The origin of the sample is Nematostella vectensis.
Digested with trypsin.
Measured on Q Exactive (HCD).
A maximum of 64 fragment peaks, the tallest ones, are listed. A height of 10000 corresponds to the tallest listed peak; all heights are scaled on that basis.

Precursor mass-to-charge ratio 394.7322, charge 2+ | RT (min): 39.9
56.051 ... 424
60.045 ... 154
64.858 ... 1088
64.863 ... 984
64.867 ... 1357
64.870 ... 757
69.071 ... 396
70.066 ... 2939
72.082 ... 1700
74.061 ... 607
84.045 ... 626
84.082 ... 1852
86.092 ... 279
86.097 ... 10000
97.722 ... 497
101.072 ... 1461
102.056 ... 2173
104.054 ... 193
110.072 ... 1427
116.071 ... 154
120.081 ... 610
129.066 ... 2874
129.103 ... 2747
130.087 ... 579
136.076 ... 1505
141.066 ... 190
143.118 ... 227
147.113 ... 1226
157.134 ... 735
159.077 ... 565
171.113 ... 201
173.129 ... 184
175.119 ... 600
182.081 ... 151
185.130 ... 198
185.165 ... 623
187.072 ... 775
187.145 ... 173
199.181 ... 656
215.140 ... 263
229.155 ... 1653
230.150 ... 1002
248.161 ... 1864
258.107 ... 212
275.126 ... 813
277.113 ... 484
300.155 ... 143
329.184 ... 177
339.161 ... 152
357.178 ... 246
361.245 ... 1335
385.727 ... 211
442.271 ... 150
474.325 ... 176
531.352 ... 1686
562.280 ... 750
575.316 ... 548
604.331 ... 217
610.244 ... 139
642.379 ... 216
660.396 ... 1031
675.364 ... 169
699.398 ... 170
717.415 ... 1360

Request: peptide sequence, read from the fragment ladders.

The neutral mass of the precursor (m/z 394.7322, 2+) is 787.450 Da.

y ladder, read from the C-terminal end, beginning with water plus a proton (19.018):
y1 147.113: +128.095 = K
y2 248.161: +101.048 = T
y3 361.245: +113.084 = L/I
y4 474.325: +113.080 = L/I
y5 531.352: +57.027 = G
y6 660.396: +129.044 = E
y7 717.415: +57.019 = G
Step from the last y ion to MH+: 71.04 = A

The b series is read from the N-terminus and starts from a proton (1.007):
b ion 129.066: +128.059 = a gap (could be Q, or A + G, in either order)
b ion 258.107: +129.041 = E

So the match is AGEGILTK, and its mass works out to 787.444 Da. The steps do not tell L from I, so the letters chosen there are not shown by the ladders.

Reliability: 0.99
Fragment assignments: 147.113 is y1+; 248.161 is y2+; 361.245 is y3+; 474.325 is y4+; 531.352 is y5+; 660.396 is y6+; 717.415 is y7+; 129.066 is b2+; 258.107 is b3+; 129.103 is y1-H2O+; 130.087 is y1-NH3+; 230.150 is y2-H2O+; 229.155 is y4-NH3++; 642.379 is y6-H2O+; 699.398 is y7-H2O+; 101.072 is a2+; 385.727 is precursor-H2O++; 143.118 is internal-GI-CO; 159.077 is internal-GE-CO; 171.113 is internal-GI; 187.072 is internal-GE; 187.145 is internal-LT-CO; 215.140 is internal-LT; 300.155 is internal-EGI; 357.178 is internal-GEGI; 74.061 is Imm-T; 84.045 is Imm-E-H2O; 84.082 is Imm-K-NH3; 86.097 is Imm-L/I; 102.056 is Imm-E